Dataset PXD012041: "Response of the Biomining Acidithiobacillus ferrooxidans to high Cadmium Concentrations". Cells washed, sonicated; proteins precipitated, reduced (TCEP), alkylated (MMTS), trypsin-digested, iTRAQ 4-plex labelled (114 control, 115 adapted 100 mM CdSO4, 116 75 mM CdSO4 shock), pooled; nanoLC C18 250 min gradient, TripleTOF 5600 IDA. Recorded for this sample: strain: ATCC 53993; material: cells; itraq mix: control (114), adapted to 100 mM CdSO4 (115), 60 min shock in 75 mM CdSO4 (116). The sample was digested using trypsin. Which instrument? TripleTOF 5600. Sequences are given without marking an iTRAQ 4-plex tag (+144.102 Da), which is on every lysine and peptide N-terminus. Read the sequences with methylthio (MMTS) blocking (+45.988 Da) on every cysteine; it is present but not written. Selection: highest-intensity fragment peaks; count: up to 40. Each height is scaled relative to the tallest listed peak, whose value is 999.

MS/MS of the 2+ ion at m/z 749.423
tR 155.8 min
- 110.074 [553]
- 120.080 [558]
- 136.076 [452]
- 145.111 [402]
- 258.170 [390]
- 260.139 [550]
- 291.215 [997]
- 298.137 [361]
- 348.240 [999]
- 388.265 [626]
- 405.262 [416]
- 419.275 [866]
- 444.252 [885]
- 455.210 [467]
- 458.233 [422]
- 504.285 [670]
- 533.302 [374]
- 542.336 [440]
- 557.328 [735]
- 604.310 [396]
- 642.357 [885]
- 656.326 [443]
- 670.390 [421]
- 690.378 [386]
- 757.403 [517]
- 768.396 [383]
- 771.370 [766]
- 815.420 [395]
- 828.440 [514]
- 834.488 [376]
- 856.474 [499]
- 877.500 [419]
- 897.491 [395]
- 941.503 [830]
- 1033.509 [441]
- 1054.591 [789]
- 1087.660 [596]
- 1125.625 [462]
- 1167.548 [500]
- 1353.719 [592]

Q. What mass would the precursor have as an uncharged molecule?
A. 1496.831 Da; that is (m/z − 1.00728) times 2.

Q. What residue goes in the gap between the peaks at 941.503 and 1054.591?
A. Taking the difference yields 113.088, in agreement with leucine or isoleucine (L/I), residue mass 113.084.

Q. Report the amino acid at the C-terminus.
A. Arginine (R)

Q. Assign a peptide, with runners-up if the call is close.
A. DLAIIADWIAPR
Confidence: 99%

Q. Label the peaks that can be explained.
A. 260.14 is b_1, 444.25 is b_3, 557.33 is b_4, 642.36 is y_5, 757.40 is y_6, 828.44 is y_7, 856.47 is b_7, 941.50 is y_8, 1054.59 is y_9, 1125.63 is y_10

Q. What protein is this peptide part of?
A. Methionine biosynthesis protein MetW (metW, A0A2W1KK23), residues 6 to 17.

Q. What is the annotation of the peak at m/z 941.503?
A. The ion at m/z 941.503 is y_8, corresponding to the last 8 residues (IADWIAPR), charge 1+.

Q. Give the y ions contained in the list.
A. y5, y6, y7, y8, y9 and y10.

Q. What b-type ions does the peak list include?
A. b1, b3, b4 and b7.